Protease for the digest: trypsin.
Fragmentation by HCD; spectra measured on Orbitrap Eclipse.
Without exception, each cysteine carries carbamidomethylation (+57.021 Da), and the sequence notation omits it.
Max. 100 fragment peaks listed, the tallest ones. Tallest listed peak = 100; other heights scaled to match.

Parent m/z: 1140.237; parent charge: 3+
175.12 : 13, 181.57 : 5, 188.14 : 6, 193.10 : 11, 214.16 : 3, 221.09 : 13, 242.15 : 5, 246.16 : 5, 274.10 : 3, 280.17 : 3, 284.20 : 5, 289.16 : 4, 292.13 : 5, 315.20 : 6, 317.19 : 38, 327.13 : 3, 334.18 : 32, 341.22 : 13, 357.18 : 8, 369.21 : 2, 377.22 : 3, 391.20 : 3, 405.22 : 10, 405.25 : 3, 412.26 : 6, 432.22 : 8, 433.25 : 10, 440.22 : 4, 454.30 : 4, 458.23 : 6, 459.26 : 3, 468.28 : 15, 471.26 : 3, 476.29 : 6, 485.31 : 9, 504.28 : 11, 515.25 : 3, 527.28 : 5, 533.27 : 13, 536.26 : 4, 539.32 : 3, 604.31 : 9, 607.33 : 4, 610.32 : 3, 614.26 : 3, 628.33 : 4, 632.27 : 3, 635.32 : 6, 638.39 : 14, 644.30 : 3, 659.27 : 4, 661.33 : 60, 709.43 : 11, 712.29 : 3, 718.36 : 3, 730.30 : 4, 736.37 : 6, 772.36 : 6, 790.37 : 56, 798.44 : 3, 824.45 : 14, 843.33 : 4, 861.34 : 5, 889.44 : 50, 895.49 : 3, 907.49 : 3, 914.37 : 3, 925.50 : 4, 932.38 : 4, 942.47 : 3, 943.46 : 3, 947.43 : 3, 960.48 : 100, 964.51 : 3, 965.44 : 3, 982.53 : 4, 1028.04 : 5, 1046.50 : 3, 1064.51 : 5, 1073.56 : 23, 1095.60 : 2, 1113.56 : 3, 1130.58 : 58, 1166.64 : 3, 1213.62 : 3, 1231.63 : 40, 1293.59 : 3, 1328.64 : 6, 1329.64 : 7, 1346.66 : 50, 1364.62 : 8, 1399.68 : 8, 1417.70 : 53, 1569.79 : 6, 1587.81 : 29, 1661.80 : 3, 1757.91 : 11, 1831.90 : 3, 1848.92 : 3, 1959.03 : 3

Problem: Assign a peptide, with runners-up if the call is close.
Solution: {"GYLVAMTGDGVNDAPSLK[+42.0106]K[+42.0106]ADTGIAVEGATDAAR": "fairly confident, 90%"}

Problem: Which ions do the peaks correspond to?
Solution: {"y1": 175.12, "y2": 246.16, "y3": 317.19, "y4": 432.22, "y5": 533.27, "y6": 604.31, "y7": 661.33, "y8": 790.37, "y9": 889.44, "y10": 960.48, "y11": 1073.56, "y12": 1130.58, "y13": 1231.63, "y14": 1346.66, "y15": 1417.70, "y16": 1587.81, "y17": 1757.91, "y20^2+": 1028.04, "b2": 221.09, "b3": 334.18, "b4": 433.25, "b5": 504.28, "b6": 635.32, "b7": 736.37, "b10": 965.44, "b11": 1064.51, "b13": 1293.59, "b14": 1364.62, "b17": 1661.80, "b18": 1831.90, "y7-NH3": 644.30, "y8-H2O": 772.36, "y10-H2O": 942.47, "y10-NH3": 943.46, "y12-NH3": 1113.56, "y13-H2O": 1213.62, "y14-H2O": 1328.64, "y14-NH3": 1329.64, "y15-H2O": 1399.68, "y16-H2O": 1569.79, "b7-H2O": 718.36, "b10-H2O": 947.43, "b11-H2O": 1046.50, "a2": 193.10, "a4": 405.25, "a5": 476.29, "a6": 607.33, "internal K[+42.0106]A-CO": 214.16, "internal K[+42.0106]A": 242.15, "internal TGD": 274.10, "internal LK[+42.0106]": 284.20, "internal K[+42.0106]K[+42.0106]": 341.22, "internal K[+42.0106]AD": 357.18, "internal APSL": 369.21, "internal K[+42.0106]K[+42.0106]A": 412.26, "internal LK[+42.0106]K[+42.0106]": 454.30, "internal K[+42.0106]ADT": 458.23, "internal PSLK[+42.0106]": 468.28, "internal K[+42.0106]K[+42.0106]AD": 527.28, "internal PSLK[+42.0106]K[+42.0106]": 638.39, "internal PSLK[+42.0106]K[+42.0106]A": 709.43}